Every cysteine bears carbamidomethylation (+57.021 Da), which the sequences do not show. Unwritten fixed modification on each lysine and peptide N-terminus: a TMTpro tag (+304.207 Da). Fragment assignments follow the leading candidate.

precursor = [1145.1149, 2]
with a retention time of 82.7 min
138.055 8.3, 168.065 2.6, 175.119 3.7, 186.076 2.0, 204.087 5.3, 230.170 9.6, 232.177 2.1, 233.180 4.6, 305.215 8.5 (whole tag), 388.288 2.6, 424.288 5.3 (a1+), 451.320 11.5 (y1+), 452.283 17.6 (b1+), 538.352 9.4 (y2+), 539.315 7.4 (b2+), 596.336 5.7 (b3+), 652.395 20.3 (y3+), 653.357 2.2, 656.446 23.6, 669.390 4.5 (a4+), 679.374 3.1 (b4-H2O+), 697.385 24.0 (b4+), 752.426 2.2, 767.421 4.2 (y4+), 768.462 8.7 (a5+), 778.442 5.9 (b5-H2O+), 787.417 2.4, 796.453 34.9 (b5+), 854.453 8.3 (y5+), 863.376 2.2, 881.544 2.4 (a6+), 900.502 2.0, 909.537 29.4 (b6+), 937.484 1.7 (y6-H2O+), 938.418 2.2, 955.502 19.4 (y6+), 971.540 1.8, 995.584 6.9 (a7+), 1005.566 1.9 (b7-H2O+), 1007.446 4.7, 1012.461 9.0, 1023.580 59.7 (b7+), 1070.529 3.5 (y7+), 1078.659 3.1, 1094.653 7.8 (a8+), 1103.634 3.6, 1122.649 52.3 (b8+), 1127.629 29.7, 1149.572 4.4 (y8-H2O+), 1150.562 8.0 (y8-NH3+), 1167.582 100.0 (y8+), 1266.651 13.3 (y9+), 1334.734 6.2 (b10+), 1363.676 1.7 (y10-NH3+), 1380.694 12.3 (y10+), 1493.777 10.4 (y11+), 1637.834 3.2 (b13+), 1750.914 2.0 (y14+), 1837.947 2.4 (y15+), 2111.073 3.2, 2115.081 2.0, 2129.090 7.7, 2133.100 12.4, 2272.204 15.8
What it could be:
1) FSGTVLNVPDTSDNSK	almost certain
Modifications: only the fixed ones | Formula: C87[13C]14H163N21[15N]4O34 | Calculated mass: 2288.2145 Da | Error: +0.3 ppm | Bond coverage: 15 of 15 | Taxon: Rattus norvegicus | Residues the ladder does not order: none

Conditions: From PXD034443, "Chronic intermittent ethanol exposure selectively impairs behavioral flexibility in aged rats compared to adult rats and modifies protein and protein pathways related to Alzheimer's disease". This sample is of Rattus norvegicus origin. Enzymatic digestion was performed using trypsin. The peptides were measured on Q Exactive HF.